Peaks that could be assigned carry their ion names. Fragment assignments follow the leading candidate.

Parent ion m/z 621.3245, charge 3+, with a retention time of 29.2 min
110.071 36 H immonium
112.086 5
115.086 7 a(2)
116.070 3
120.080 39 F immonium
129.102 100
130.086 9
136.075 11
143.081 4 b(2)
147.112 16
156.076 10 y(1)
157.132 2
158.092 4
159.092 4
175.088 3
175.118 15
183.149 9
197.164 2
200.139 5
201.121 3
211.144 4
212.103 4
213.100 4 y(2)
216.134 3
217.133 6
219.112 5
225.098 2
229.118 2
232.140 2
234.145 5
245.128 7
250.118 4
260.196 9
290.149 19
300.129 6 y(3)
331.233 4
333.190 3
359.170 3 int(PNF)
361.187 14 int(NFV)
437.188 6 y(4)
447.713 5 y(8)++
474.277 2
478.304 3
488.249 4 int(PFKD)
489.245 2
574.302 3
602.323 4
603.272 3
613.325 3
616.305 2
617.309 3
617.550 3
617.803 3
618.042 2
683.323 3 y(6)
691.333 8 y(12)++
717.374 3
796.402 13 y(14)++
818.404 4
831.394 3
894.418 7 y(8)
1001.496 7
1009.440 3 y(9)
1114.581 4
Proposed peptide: AAKPLPFKDPNFVHSGH, secure
Modified residues: none; Error: -6.3 ppm; Species: Homo sapiens; Specificity: one end was not made by the enzyme; Order not shown by the fragments: P4-L5, P6-K8, P10-N11, F12-V13

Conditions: Biological source: Homo sapiens. Sample conditions: strain: Expi293F; material: purified recombinant PBAF complex bound to acetylated nucleosome; treatment: DSS cross-linking with ADP-BeF3. Enzyme: trypsin. Note that the data were acquired on Q Exactive with HCD fragmentation.